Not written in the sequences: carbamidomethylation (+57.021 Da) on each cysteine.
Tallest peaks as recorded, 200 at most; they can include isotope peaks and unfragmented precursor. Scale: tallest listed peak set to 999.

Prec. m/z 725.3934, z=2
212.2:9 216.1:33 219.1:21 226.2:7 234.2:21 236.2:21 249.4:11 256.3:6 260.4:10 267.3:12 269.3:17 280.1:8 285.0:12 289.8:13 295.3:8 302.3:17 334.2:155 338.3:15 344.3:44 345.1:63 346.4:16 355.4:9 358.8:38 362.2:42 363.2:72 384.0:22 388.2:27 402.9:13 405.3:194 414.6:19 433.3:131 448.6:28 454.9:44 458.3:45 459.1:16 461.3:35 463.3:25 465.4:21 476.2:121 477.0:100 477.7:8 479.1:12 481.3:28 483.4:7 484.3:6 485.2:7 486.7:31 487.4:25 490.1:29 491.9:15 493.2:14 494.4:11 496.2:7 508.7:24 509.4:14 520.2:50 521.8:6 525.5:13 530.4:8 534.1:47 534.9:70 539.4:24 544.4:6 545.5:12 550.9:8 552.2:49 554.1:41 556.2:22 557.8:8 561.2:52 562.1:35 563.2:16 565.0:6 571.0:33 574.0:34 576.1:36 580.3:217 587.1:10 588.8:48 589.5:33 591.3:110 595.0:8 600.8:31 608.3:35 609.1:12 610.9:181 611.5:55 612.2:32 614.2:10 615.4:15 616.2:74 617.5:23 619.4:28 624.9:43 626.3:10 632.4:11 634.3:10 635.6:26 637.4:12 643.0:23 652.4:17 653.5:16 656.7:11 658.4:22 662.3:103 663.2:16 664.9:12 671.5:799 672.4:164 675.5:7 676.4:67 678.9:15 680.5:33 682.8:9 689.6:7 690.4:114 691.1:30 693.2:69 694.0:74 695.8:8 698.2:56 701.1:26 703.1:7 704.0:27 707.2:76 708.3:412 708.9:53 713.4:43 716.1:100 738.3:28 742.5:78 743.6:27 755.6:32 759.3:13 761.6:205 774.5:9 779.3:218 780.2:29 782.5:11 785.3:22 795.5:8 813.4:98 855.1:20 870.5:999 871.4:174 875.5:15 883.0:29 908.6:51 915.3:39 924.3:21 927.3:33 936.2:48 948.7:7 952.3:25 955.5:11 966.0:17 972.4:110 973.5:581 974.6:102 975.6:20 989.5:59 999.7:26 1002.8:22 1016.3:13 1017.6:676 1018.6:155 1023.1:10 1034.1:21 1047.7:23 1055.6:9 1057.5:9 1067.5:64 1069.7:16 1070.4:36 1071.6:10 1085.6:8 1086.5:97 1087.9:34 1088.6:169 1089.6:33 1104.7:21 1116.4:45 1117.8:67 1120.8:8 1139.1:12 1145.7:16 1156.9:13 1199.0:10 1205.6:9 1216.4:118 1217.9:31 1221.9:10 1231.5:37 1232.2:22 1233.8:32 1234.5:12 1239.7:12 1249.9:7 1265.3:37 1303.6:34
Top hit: FADVFGAAPLVQSK
Estimated probability: 99%
Modified residues: none
Elemental formula: C68H104N16O19
Precursor error: +4.1 ppm
Cleavages seen: 11 of 13
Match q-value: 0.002
Assigned peaks: y2-H2O (216.1); b2 (219.1); y2 (234.2); b3 (334.2); y3-NH3 (345.1); y3 (362.2); a4 (405.3); b4 (433.3); y4 (461.3); b5 (580.3); b6-H2O (619.4); y6 (671.5); y6 13C (672.4); b7-H2O (690.4); b7 (708.3); y7 (742.5); y7 13C (743.6); b8 (779.3); b8 13C (780.2); y8 (813.4); y9 (870.5); y9 13C (871.4); b10 (989.5); y10 (1017.6); y10 13C (1018.6); b11 (1088.6); b11 13C (1089.6); b13 (1303.6)

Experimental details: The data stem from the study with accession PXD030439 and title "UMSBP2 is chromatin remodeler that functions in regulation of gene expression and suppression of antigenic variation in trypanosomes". The sample derives from Trypanosoma brucei. Sample details: material: cell lysate; treatment: affinity pull-down with TbUMSBP2 bait; extract: high-salt eluate, SDS-PAGE gel band, tryptic digest. Proteolytic enzyme: trypsin. Fragmentation by CID; spectra measured on LTQ Orbitrap. MS2 resolution: low (0.5 m/z tolerance).